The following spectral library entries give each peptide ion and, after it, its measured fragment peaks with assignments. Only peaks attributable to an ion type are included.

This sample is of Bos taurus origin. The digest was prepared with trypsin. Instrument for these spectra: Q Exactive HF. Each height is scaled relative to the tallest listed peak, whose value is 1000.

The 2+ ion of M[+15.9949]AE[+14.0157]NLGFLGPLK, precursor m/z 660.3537
mz:731.4445 ab:1000 "y_7"
mz:191.0846 ab:926 "a_2"
mz:958.5720 ab:797 "y_9"
mz:414.2706 ab:790 "y_4"
mz:219.0797 ab:732 "b_2"
mz:1101.6298 ab:469 "y_10"
mz:362.1388 ab:461 "b_3"
mz:527.3594 ab:417 "y_5"
mz:357.2497 ab:407 "y_3"
mz:120.0807 ab:404 "imm(F)"
mz:147.1130 ab:389 "y_1"
mz:844.5240 ab:345 "y_8"
mz:129.1019 ab:298 "y_1-H2O"
mz:298.1391 ab:271 "b_3-CH4SO"
mz:628.3541 ab:237 "precursor-CH4SO^2"
mz:130.0860 ab:236 "y_1-NH3"
mz:155.0810 ab:212 "b_2-CH4SO"
mz:674.4174 ab:170 "y_6"
mz:1172.6625 ab:144 "y_11"
mz:589.2598 ab:137 "b_5"
mz:476.1762 ab:109 "b_4"
mz:260.1956 ab:105 "y_2"
mz:258.1078 ab:99 "int E[+14.0157]N"
mz:941.5532 ab:97 "y_9-NH3"
mz:344.1252 ab:95 "b_3-H2O"
mz:268.1652 ab:91 "int LGP"
mz:525.2686 ab:87 "b_5-CH4SO"
mz:240.0982 ab:81 "int E[+14.0157]N-H2O"
mz:211.1433 ab:80 "int PL"
Posterior probability: 90%

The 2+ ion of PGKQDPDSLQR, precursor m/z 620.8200
mz:715.3715 ab:1000 "y_6"
mz:526.2609 ab:492 "b_5"
mz:830.3994 ab:291 "y_7"
mz:958.4563 ab:272 "y_8"
mz:503.2920 ab:265 "y_4"
mz:283.1765 ab:224 "b_3"
mz:186.1233 ab:211 "int GK"
mz:411.2348 ab:180 "b_4"
mz:543.7788 ab:168 "y_9^2"
mz:572.2877 ab:161 "y_10^2"
mz:612.3068 ab:135 "precursor-NH3^2"
mz:175.1191 ab:129 "y_1"
mz:393.2246 ab:99 "b_4-H2O"
mz:941.4347 ab:68 "y_8-NH3"
mz:155.0809 ab:59 "b_2"
mz:738.3416 ab:54 "b_7"
mz:86.0965 ab:53 "imm(L/I)"
mz:429.2085 ab:51 "int GKQD"
mz:509.2341 ab:44 "b_5-NH3"
mz:303.1765 ab:43 "y_2"
mz:394.2088 ab:40 "b_4-NH3"
mz:372.1862 ab:39 "int KQD"
mz:101.0710 ab:38 "imm(Q)"
mz:611.8125 ab:33 "precursor-H2O^2"
mz:508.2485 ab:32 "b_5-H2O"
mz:1143.5760 ab:31 "y_10"
mz:416.2566 ab:28 "y_3"
mz:563.7784 ab:28 "y_10-NH3^2"
mz:618.3181 ab:26 "y_5"
mz:1086.5615 ab:25 "y_9"
mz:1066.5175 ab:25 "b_10"
mz:257.1613 ab:25 "int KQ"
mz:127.0872 ab:24 "a_2"
mz:535.2638 ab:21 "y_9-NH3^2"
mz:940.4467 ab:19 "y_8-H2O"
Posterior probability: 99%

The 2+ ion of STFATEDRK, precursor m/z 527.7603
mz:120.0807 ab:1000 "imm(F)"
mz:719.3663 ab:614 "y_6"
mz:648.3293 ab:599 "y_5"
mz:318.1450 ab:482 "b_3-H2O"
mz:433.7199 ab:430 "y_7^2"
mz:189.0867 ab:378 "b_2"
mz:866.4313 ab:366 "y_7"
mz:161.0917 ab:340 "a_2"
mz:303.2139 ab:244 "y_2"
mz:191.1170 ab:178 "int FA-CO"
mz:547.2818 ab:173 "y_4"
mz:424.7168 ab:167 "y_7-H2O^2"
mz:219.1130 ab:156 "int FA"
mz:418.2401 ab:141 "y_3"
mz:336.1532 ab:119 "b_3"
mz:518.7518 ab:112 "precursor-H2O^2"
mz:171.0756 ab:109 "b_2-H2O"
mz:484.2424 ab:100 "y_8^2"
mz:360.1859 ab:93 "y_6^2"
mz:324.6666 ab:92 "y_5^2"
mz:84.0808 ab:79 "imm(K-NH3)"
mz:221.1275 ab:68 "int TF-CO"
mz:249.1220 ab:66 "int TF"
mz:129.1018 ab:64 "y_1-H2O"
mz:147.1122 ab:60 "y_1"
mz:630.3198 ab:54 "y_5-H2O"
mz:351.1822 ab:49 "y_6-H2O^2"
mz:701.3493 ab:46 "y_6-H2O"
mz:407.1922 ab:36 "b_4"
mz:315.6609 ab:35 "y_5-H2O^2"
mz:272.1317 ab:32 "int DR"
mz:389.1789 ab:32 "b_4-H2O"
Posterior probability: 99%